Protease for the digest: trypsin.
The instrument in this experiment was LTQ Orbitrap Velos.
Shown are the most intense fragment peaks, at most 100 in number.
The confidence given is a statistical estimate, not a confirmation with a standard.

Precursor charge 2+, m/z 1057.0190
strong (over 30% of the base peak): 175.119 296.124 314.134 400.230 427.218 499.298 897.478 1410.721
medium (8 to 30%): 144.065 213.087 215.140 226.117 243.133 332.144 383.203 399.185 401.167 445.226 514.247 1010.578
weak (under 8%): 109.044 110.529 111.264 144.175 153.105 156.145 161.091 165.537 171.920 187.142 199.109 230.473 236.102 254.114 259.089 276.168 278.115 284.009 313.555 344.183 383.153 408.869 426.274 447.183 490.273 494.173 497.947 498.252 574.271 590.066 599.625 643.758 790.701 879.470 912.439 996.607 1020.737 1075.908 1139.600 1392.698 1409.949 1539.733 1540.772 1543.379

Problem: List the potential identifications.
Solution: (+42.01)-TSTLEEPSSELPTAEVPQR
P(correct): 0.99

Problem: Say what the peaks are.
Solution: 175.119: y1; 400.230: y3; 499.298: y4; 897.478: y8; 1139.600: y10; 1410.721: y13; 144.065: b1; 332.144: b3; 445.226: b4; 574.271: b5; 383.203: y3-NH3; 879.470: y8-H2O; 1392.698: y13-H2O; 213.087: b2-H2O; 314.134: b3-H2O; 427.218: b4-H2O; 187.142: int(TL-CO); 199.109: int(PT); 215.140: int(TL); 226.117: int(PQ); 243.133: int(LE); 344.183: int(TLE); 399.185: int(PTAE); 401.167: int(EPSS); 498.252: int(PTAEV); 514.247: int(PSSEL)

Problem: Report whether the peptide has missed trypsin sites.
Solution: None.

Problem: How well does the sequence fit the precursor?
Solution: Using the theoretical m/z of 1057.0184, one obtains an error of +0.6 ppm.

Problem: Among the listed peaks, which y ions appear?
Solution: y1, y3, y4, y8, y10 and y13.

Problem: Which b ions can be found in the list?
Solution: b1, b3, b4 and b5.